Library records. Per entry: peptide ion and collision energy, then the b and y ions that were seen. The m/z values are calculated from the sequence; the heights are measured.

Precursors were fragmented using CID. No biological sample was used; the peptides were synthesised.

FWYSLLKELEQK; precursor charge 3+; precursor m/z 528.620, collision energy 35
275.171 ; intensité 20 "y2"
334.155 ; intensité 120 "b2"
500.806 ; intensité 10 "y8++"
517.298 ; intensité 10 "y4"
544.322 ; intensité 50 "y9++"
625.853 ; intensité 1000 "y10++"
646.341 ; intensité 20 "y5"
719.374 ; intensité 200 "b11++"

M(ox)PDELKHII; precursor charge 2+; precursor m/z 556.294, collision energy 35
245.186 ; intensité 110 "y2"
360.122 ; intensité 30 "b3"
382.245 ; intensité 110 "y3"
434.250 ; intensité 200 "y7++"
482.777 ; intensité 50 "y8++"
489.165 ; intensité 60 "b4"
490.747 ; intensité 1000 "b8++"
510.340 ; intensité 60 "y4"
602.249 ; intensité 60 "b5"
623.424 ; intensité 50 "y5"
730.344 ; intensité 50 "b6"
752.466 ; intensité 50 "y6"
867.403 ; intensité 80 "b7"
964.546 ; intensité 20 "y8"
980.487 ; intensité 20 "b8"

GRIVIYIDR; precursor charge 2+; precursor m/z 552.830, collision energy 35
175.119 ; intensité 300 "y1"
214.130 ; intensité 90 "b2"
290.146 ; intensité 30 "y2"
327.214 ; intensité 20 "b3"
403.230 ; intensité 50 "y3"
426.282 ; intensité 50 "b4"
524.319 ; intensité 80 "y8++"
539.366 ; intensité 130 "b5"
566.293 ; intensité 190 "y4"
679.377 ; intensité 270 "y5"
702.430 ; intensité 150 "b6"
778.446 ; intensité 220 "y6"
815.514 ; intensité 160 "b7"
891.530 ; intensité 330 "y7"
930.541 ; intensité 1000 "b8"

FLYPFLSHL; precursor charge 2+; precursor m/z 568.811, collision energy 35
261.160 ; intensité 410 "b2"
269.161 ; intensité 20 "y2"
356.193 ; intensité 40 "y3"
357.203 ; intensité 40 "y6++"
424.223 ; intensité 390 "b3"
438.734 ; intensité 500 "y7++"
469.277 ; intensité 30 "y4"
495.276 ; intensité 90 "y8++"
503.263 ; intensité 220 "b8++"
521.276 ; intensité 20 "b4"
616.345 ; intensité 20 "y5"
668.344 ; intensité 20 "b5"
713.398 ; intensité 1000 "y6"
781.428 ; intensité 30 "b6"
876.461 ; intensité 770 "y7"
989.545 ; intensité 10 "y8"
1005.519 ; intensité 20 "b8"

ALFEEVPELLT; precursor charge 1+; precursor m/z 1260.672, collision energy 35
572.329 ; intensité 460 "y5"
590.282 ; intensité 40 "b5"
671.397 ; intensité 80 "y6"
689.350 ; intensité 210 "b6"
786.403 ; intensité 10 "b7"
800.440 ; intensité 40 "y7"
915.446 ; intensité 100 "b8"
929.483 ; intensité 70 "y8"
1028.530 ; intensité 600 "b9"
1141.614 ; intensité 1000 "b10"

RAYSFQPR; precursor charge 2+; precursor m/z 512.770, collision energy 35
175.119 ; intensité 130 "y1"
228.146 ; intensité 30 "b2"
272.172 ; intensité 160 "y2"
313.158 ; intensité 20 "b5++"
317.669 ; intensité 10 "y5++"
377.188 ; intensité 10 "b6++"
391.209 ; intensité 50 "b3"
399.201 ; intensité 40 "y6++"
400.230 ; intensité 70 "y3"
425.714 ; intensité 30 "b7++"
434.719 ; intensité 30 "y7++"
478.241 ; intensité 130 "b4"
547.299 ; intensité 80 "y4"
625.309 ; intensité 210 "b5"
634.331 ; intensité 160 "y5"
753.368 ; intensité 1000 "b6"
797.394 ; intensité 340 "y6"
850.421 ; intensité 160 "b7"
868.431 ; intensité 590 "y7"

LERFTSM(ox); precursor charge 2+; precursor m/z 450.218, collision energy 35
166.053 ; intensité 380 "y1"
243.134 ; intensité 340 "b2"
253.085 ; intensité 160 "y2"
354.133 ; intensité 40 "y3"
367.695 ; intensité 120 "b6++"
393.676 ; intensité 80 "y6++"
399.235 ; intensité 40 "b3"
647.351 ; intensité 200 "b5"
657.302 ; intensité 1000 "y5"
734.383 ; intensité 520 "b6"
786.345 ; intensité 200 "y6"

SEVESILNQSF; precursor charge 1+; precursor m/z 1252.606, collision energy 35
381.177 ; intensité 60 "y3"
445.193 ; intensité 50 "b4"
495.220 ; intensité 40 "y4"
532.225 ; intensité 40 "b5"
608.304 ; intensité 330 "y5"
645.309 ; intensité 190 "b6"
721.388 ; intensité 100 "y6"
758.393 ; intensité 300 "b7"
808.420 ; intensité 170 "y7"
872.436 ; intensité 260 "b8"
937.463 ; intensité 120 "y8"
1000.495 ; intensité 1000 "b9"
1036.531 ; intensité 90 "y9"
1087.527 ; intensité 930 "b10"
1165.573 ; intensité 20 "y10"

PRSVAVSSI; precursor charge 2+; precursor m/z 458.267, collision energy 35
132.102 ; intensité 30 "y1"
219.134 ; intensité 240 "y2"
254.161 ; intensité 30 "b2"
306.166 ; intensité 320 "y3"
341.193 ; intensité 10 "b3"
349.203 ; intensité 60 "b7++"
392.719 ; intensité 340 "b8++"
405.234 ; intensité 70 "y4"
440.262 ; intensité 730 "b4"
476.271 ; intensité 20 "y5"
511.299 ; intensité 150 "b5"
610.367 ; intensité 1000 "b6"
662.372 ; intensité 10 "y7"
697.399 ; intensité 370 "b7"
784.431 ; intensité 250 "b8"

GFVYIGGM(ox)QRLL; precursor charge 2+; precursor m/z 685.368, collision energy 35
245.186 ; intensité 30 "y2"
304.166 ; intensité 100 "b3"
401.287 ; intensité 60 "y3"
452.258 ; intensité 20 "y8++"
467.229 ; intensité 140 "b4"
529.346 ; intensité 90 "y4"
533.789 ; intensité 210 "y9++"
563.279 ; intensité 560 "b10++"
580.313 ; intensité 330 "b5"
583.324 ; intensité 160 "y10++"
619.821 ; intensité 1000 "b11++"
637.334 ; intensité 170 "b6"
656.858 ; intensité 60 "y11++"
676.381 ; intensité 200 "y5"
694.356 ; intensité 20 "b7"
733.403 ; intensité 180 "y6"
790.424 ; intensité 800 "y7"
841.391 ; intensité 70 "b8"
903.508 ; intensité 260 "y8"
969.450 ; intensité 60 "b9"
1066.571 ; intensité 160 "y9"
1125.551 ; intensité 120 "b10"
1165.640 ; intensité 10 "y10"

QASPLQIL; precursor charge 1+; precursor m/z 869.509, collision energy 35
373.245 ; intensité 57 "y3"
497.272 ; intensité 114 "b5"
583.381 ; intensité 1000 "y5"
625.330 ; intensité 271 "b6"
670.413 ; intensité 400 "y6"
738.414 ; intensité 900 "b7"

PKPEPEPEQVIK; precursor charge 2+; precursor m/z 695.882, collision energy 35
226.155 ; intensité 120 "b2"
260.197 ; intensité 10 "y2"
452.250 ; intensité 60 "b4"
470.261 ; intensité 220 "y8++"
487.324 ; intensité 30 "y4"
516.753 ; intensité 10 "b9++"
534.782 ; intensité 20 "y9++"
549.303 ; intensité 20 "b5"
566.288 ; intensité 50 "b10++"
583.309 ; intensité 560 "y10++"
616.366 ; intensité 20 "y5"
622.830 ; intensité 70 "b11++"
647.356 ; intensité 100 "y11++"
678.346 ; intensité 380 "b6"
713.419 ; intensité 120 "y6"
842.462 ; intensité 10 "y7"
904.441 ; intensité 30 "b8"
939.515 ; intensité 620 "y8"
1068.557 ; intensité 30 "y9"
1131.568 ; intensité 40 "b10"
1165.610 ; intensité 1000 "y10"
1244.652 ; intensité 60 "b11"